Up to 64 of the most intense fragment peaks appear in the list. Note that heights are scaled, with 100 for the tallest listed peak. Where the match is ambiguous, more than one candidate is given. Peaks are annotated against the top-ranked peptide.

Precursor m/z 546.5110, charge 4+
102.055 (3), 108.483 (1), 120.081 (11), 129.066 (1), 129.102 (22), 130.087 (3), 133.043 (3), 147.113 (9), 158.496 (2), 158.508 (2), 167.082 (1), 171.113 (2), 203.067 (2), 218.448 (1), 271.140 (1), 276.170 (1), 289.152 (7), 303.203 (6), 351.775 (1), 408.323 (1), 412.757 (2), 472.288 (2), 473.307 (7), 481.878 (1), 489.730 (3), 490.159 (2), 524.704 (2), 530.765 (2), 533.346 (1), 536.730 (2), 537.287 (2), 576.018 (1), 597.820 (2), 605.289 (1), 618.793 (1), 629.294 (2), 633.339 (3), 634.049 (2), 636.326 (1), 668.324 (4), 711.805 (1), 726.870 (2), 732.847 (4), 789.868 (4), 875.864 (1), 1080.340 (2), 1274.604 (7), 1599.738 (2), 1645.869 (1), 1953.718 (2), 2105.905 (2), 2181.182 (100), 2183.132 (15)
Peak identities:
* 102.055 = imm. E
* 120.081 = imm. F
* 129.102 = y1-H2O
* 130.087 = y1-NH3
* 133.043 = imm. C(cam)
* 147.113 = y1
* 276.170 = b2
* 303.203 = y3
* 473.307 = y5
* 605.289 = b5
* 618.793 = y11 2+
* 629.294 = b11-NH3 2+
* 633.339 = y6
* 636.326 = y12-CH4SO 2+
* 668.324 = y12 2+
* 732.847 = y13 2+
* 789.868 = y14 2+
* 875.864 = b15-NH3 2+
* 1274.604 = b11
Leading candidate: FKDDVNEVRNGM(+15.99)EC(+57.02)GIGVK (prob. 99%)
PTMs: oxidation on M12 and carbamidomethylation on C14
Molecular formula: C90H147N27O32S2
Mass error: +0.1 ppm
Bond coverage: 10 of 18
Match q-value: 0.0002
Protein: Translation initiation factor IF-2 (infB, P0A706)
Location: 848-866
Species: Escherichia coli
Observed mass: 2182.015 Da
Residues the ladder does not order: F1-K2, D3-V5, R9-G11, M12-E13, G15-I16, G17-V18

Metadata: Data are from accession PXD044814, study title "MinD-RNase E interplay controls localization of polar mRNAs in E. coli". Sample origin: Escherichia coli. The sample: strain: chi1488 (minicell-producing); material: minicells (cell poles); extract: anti-GFP pull-down of MS2-GFP-bound RNA, on-bead tryptic digest. Protein digestion was performed with trypsin. Analysis was carried out on Q Exactive Plus. These are deconvoluted peaks, so an ion of higher charge, the precursor included, can appear at its 1+ m/z.